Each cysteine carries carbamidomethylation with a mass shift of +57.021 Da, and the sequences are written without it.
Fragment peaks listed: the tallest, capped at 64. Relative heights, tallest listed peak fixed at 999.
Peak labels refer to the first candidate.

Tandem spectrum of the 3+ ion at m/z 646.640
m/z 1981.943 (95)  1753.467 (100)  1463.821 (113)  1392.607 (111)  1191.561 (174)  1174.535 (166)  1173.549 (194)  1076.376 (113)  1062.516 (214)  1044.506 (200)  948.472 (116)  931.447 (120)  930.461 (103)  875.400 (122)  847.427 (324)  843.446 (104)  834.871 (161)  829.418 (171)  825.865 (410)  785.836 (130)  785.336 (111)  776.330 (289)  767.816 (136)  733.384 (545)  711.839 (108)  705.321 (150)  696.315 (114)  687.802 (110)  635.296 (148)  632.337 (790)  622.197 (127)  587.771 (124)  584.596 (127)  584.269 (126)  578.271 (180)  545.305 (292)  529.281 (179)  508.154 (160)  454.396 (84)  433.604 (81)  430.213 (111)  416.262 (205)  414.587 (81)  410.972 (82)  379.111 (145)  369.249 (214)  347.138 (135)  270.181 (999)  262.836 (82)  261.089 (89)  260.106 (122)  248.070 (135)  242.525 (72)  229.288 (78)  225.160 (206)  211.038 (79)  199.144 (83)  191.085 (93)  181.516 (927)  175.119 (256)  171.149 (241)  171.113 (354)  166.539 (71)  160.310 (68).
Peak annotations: {"y(1) +R": 175.12, "y(3) +QI": 416.26, "y(4) +E": 545.31, "y(5) +S": 632.34, "y(6) +T": 733.38, "y(7) +N": 847.43, "y(8) +T": 948.47, "y(9) +N": 1062.52, "y(10) +E": 1191.56, "y(12)^2 +SM": 705.32, "y(13)^2 +C": 785.34, "y(14)^2 +V": 834.87, "b(2) +GL": 171.11, "b(3) +V": 270.18, "b(4) +V": 369.25, "b(5) +C": 529.28, "y(7)-18": 829.42, "y(8)-18": 930.46, "y(8)-17": 931.45, "y(9)-18": 1044.51, "y(10)-18": 1173.55, "y(10)-17": 1174.54, "y(10)-17^2": 587.77, "y(12)-17": 1392.61, "y(12)-18^2": 696.32, "y(13)-18^2": 776.33, "y(14)-18^2": 825.87, "y(15)-18^2": 875.40, "internal VV-28": 171.15, "internal VV": 199.14, "internal CS": 248.07, "internal VC": 260.11, "internal ME": 261.09, "internal VCS": 347.14, "internal CSM": 379.11, "internal CSME": 508.15, "y(13)^2 isotope": 785.84}
First choice: GLVVCSMENTNTSEQIR [almost certain, 99%]
PTMs: only the fixed ones; Calculated monoisotopic mass: 1936.8983 Da; Backbone bonds with an ion: 13 of 16; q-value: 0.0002; Source protein: Uncharacterized protein (CHLRE_10g438500v5, A8IIT0); Order not fixed by the main ion series: G1-L2, S6-M7, Q15-I16

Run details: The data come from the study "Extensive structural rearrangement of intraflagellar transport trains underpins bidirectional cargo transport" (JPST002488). Organism(s): Chlamydomonas reinhardtii. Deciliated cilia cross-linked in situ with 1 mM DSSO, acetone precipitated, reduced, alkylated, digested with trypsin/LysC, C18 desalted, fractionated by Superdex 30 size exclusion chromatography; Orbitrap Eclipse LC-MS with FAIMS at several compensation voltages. Conditions of this sample: strain: CC-4422 (dhc1b-3, mt+); genotype: dhc1b-3 temperature-sensitive dynein-2 heavy chain mutant; material: cilia; treatment: 34 °C for 10 hours, in situ DSSO cross-linking; medium: Tris-acetate-phosphate (TAP); extract: DSSO cross-linked peptides, size exclusion chromatography fraction; fraction: SEC C4. Peptides were produced with trypsin as the protease. These spectra were measured on Orbitrap Eclipse.